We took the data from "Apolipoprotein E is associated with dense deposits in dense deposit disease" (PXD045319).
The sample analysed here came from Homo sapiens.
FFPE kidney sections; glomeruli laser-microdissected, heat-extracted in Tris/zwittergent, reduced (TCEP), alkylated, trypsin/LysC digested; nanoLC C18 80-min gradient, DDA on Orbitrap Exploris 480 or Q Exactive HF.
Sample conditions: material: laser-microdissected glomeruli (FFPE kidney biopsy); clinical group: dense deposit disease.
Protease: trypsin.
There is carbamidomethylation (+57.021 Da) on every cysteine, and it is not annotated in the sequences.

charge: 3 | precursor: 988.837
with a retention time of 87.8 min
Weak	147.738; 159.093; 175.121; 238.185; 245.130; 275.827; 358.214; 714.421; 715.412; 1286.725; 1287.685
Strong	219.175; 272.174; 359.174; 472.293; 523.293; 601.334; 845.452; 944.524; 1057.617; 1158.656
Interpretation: AGMVSTGLIQNGDWTFQTLVMLETVPR
Confidence: 90%
Modifications: none; Bonds covered: 11 of 26; Protein: HLA class II histocompatibility antigen, DRB1 beta chain (HLA-DRB1, P01911); Taxon: Homo sapiens; Observed mass: 2963.489 Da
Peak identities: y1 +R at 175.121 | y2 +P at 272.174 | y4 +TV at 472.293 | y5 +E at 601.334 | y6 +L at 714.421 | y7 +M at 845.452 | y8 +V at 944.524 | y9 +L at 1057.617 | y10 +T at 1158.656 | y11 +Q at 1286.725 | b4 at 359.174 | imm(W) at 159.093